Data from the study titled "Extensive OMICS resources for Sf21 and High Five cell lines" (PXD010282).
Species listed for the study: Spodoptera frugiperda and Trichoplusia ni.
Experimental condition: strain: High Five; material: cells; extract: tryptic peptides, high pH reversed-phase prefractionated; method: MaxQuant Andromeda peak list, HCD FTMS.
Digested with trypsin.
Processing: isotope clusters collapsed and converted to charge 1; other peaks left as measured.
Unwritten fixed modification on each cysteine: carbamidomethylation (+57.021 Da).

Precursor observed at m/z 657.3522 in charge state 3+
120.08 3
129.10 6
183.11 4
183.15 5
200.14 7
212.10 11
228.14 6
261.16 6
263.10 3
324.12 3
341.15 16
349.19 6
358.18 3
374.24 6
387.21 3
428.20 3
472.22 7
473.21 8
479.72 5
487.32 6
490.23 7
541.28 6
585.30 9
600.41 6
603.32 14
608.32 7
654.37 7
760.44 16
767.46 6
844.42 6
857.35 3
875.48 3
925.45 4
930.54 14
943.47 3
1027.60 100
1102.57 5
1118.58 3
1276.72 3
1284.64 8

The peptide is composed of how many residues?
17 residues.

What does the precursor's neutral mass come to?
The expression (m/z − 1.00728) × 3 evaluates to 1969.035 Da.

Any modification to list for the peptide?
No modification to report.

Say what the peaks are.
261.16: y2, 374.24: y3, 487.32: y4, 600.41: y5, 760.44: y6, 930.54: y8, 1027.60: y9, 228.14: b2, 490.23: b4, 603.32: b5, 129.10: y1-H2O, 358.18: b3-NH3, 472.22: b4-H2O, 473.21: b4-NH3, 585.30: b5-H2O, 925.45: b8-H2O, 200.14: a2, 212.10: int(PN), 263.10: int(FD), 341.15: int(PNE), 387.21: int(LCL), 428.20: int(PGLC), 541.28: int(PGLCL), 654.37: int(PGLCLL), 120.08: F immonium

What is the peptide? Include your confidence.
- QVFDLPNEPGLCLLLNK	99%

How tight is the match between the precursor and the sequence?
The calculated m/z equals 657.3520; accordingly, the error equals +0.2 ppm.

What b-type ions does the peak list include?
b2, b4 and b5.

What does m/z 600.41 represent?
Ion: y5. m/z: 600.41. Corresponds to the last 5 residues (LLLNK), charge 1+.

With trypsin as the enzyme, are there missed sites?
The peptide contains none.